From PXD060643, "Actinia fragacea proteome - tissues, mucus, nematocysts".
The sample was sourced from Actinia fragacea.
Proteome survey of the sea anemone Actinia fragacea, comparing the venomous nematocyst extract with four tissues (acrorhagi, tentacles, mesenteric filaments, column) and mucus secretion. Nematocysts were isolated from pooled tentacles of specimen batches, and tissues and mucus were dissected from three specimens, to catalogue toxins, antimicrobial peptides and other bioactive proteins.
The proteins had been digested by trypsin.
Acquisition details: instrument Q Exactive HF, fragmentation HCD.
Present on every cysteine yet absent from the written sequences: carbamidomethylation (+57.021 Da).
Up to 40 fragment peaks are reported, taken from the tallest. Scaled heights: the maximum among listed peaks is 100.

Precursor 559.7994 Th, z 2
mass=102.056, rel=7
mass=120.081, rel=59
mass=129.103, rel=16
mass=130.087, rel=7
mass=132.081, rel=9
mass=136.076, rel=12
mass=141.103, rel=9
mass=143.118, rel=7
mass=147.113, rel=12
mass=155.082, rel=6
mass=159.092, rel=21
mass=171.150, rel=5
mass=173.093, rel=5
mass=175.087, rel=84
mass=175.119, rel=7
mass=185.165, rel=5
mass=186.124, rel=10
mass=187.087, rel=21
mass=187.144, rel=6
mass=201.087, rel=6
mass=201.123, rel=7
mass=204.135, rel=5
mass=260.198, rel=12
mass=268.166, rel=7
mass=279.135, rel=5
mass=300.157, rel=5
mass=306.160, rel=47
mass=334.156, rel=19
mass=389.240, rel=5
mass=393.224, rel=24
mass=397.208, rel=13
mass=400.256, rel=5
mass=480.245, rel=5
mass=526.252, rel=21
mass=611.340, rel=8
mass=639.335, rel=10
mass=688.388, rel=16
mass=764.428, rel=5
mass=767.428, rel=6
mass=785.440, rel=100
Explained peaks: {"785.440": "y7", "120.081": "imm F", "306.160": "a2", "393.224": "y7++", "159.092": "imm W", "526.252": "int PGLEE", "334.156": "b2", "129.103": "y1-H2O", "688.388": "y6", "397.208": "int PGLE", "147.113": "y1", "260.198": "y2", "639.335": "int PGLEEL", "130.087": "y1-NH3", "102.056": "imm E", "268.166": "int PGL", "155.082": "int PG", "767.428": "y7-H2O", "300.157": "int GLE", "389.240": "y3"}
What it could be:
1. FWPGLEELK 0.99
Formula: C55H79N11O14
Calculated mass: 1117.5808 Da
Precursor error: +3.1 ppm
Matched intensity: 65%
Bond coverage: 5 of 8
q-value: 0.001
Neutral mass: 1117.584 Da